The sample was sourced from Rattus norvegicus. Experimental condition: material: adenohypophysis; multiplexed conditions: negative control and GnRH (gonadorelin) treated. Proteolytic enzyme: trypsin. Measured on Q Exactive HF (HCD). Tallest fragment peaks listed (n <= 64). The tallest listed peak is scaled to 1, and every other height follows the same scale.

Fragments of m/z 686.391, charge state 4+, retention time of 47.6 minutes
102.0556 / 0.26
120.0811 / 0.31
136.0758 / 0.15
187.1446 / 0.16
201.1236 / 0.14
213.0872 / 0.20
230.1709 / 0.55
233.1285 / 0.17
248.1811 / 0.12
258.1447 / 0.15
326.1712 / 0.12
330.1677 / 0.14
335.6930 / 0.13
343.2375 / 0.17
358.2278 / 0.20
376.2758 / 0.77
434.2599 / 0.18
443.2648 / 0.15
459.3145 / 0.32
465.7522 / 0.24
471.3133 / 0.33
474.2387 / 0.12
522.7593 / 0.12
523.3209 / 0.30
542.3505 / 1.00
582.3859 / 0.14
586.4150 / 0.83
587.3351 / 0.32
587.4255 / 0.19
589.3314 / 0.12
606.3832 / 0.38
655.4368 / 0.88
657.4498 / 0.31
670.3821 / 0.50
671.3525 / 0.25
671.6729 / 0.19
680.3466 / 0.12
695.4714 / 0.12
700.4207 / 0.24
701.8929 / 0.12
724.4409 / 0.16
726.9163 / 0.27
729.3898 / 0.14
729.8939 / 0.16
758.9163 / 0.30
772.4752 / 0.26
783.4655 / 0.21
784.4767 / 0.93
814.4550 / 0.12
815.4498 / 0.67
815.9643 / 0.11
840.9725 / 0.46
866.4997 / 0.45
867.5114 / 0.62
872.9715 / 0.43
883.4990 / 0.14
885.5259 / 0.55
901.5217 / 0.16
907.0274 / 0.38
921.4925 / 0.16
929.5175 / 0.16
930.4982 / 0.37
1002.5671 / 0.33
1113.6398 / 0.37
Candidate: [TMT6plex]-QLALETIDINK[TMT6plex]DPYFM[Oxidation]K[TMT6plex]
ID confidence: near certain
Modifications: a TMT 6/10/11-plex tag on the N-terminus, a TMT 6/10/11-plex tag on K11, oxidation on M16 and a TMT 6/10/11-plex tag on K17 | Chemical formula: C117[13C]12H207N24[15N]3O35S | Theoretical neutral mass: 2741.5282 Da | Precursor neutral mass: 2741.535 Da
Marked peaks:
102.0556 imm E
120.0811 imm F
136.0758 imm Y
213.0872 DP internal
230.1709 cleaved tag
330.1677 TID internal
335.6930 y3++
358.2278 b1+
376.2758 y1+
459.3145 y2-CH4SO+
465.7522 y5++
471.3133 b2+
542.3505 b3+
587.3351 NK[TMT6plex]D internal
606.3832 y3-CH4SO+
655.4368 b4+
670.3821 y3+
700.4207 DINK[TMT6plex] internal
701.8929 y7++
726.9163 y8-CH4SO++
758.9163 y8++
784.4767 b5+
815.4498 y9++
840.9725 y10-CH4SO++
866.4997 y5-CH4SO+
867.5114 b6-H2O+
872.9715 y10++
885.5259 b6+
907.0274 b12++
929.5175 y11++
930.4982 y5+
1113.6398 b8+